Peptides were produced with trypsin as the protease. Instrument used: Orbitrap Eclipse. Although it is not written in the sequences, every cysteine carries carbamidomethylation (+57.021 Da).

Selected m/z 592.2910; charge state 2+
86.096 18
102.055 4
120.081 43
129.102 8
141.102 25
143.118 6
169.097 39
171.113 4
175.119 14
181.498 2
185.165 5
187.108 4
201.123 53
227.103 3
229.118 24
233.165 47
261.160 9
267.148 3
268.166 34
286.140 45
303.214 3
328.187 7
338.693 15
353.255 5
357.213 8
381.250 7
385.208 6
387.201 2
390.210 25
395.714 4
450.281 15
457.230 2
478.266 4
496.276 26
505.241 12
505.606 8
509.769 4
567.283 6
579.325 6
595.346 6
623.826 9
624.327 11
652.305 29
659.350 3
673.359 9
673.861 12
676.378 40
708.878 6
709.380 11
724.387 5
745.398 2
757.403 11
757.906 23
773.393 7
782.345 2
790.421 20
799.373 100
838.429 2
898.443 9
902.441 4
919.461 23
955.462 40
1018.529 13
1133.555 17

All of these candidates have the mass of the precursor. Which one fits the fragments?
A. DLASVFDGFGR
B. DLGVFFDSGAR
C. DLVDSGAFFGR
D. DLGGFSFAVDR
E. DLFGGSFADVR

B, that is, DLGVFFDSGAR.

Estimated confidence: 99%
Ion assignments: 86.096 -> imm L/I | 120.081 -> imm F | 143.118 -> internal-LG-CO | 171.113 -> internal-LG | 175.119 -> y1 | 201.123 -> a2 | 229.118 -> b2 | 286.140 -> b3 | 357.213 -> a4 | 385.208 -> b4 | 390.210 -> y4 | 505.241 -> y5 | 652.305 -> y6 | 782.345 -> y7-NH3 | 799.373 -> y7 | 898.443 -> y8 | 955.462 -> y9
Probably mixed in: IFPAVLDVENPEFKR [z=3] - 261.160 -> b2 | 303.214 -> y2 | 450.281 -> y3 | 579.325 -> y4 | 676.378 -> y5 | 790.421 -> y6 | 919.461 -> y7 | 1018.529 -> y8 | 1133.555 -> y9